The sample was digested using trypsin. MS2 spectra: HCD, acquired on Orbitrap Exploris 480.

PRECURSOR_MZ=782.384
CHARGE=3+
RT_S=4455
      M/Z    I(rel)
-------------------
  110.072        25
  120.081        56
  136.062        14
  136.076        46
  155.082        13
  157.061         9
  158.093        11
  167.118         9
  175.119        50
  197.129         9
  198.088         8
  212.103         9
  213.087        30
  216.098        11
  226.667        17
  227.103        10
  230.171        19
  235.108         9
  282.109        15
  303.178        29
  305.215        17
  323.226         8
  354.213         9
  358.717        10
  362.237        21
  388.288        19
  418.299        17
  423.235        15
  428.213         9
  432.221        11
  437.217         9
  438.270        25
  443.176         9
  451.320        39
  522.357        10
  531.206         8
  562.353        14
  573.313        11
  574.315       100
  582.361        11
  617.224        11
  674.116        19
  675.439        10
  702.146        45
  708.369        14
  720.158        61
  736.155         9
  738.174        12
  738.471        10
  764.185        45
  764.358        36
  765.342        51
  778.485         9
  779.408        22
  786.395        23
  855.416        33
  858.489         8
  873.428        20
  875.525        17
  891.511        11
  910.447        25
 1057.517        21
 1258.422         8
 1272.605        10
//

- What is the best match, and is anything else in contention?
  #1 [+304.2071]-GPDPDSLSSQFMAYIEQR | 99%

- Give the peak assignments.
  120.081 immonium F, 136.076 immonium Y, 158.093 y1-NH3, 175.119 y1, 303.178 y2, 305.215 tag ion, 362.237 b1, 432.221 y3, 574.315 b3, 708.369 y5, 779.408 y6, 786.395 b5, 855.416 b6-H2O, 873.428 b6, 910.447 y7, 1057.517 y8, 1272.605 y10